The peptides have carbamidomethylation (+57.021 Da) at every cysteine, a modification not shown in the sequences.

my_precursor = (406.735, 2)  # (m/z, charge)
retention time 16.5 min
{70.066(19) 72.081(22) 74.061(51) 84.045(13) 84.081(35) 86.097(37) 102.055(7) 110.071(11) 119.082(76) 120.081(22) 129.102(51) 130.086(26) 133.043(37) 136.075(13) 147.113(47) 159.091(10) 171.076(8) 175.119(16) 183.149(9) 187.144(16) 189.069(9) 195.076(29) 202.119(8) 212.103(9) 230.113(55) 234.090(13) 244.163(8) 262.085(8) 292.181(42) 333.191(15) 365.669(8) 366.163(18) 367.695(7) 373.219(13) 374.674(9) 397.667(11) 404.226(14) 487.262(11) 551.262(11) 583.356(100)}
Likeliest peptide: TQPITPR (medium, 75%); another sequence or form (very low, 25%)
Observed mass: 811.455 Da
Peaks accounted for: 175.12 y1 | 373.22 y3 | 583.36 y5 | 292.18 y5^2+ | 230.11 b2 | 212.10 b2-H2O | 74.06 a1 | 202.12 a2 | 70.07 imm(P) | 84.05 imm(Q-NH3) | 86.10 imm(L/I)

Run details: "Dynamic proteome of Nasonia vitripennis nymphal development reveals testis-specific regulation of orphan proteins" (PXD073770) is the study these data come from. Derived from Nasonia vitripennis. The digest was prepared with trypsin. MS/MS acquired on Q Exactive HF.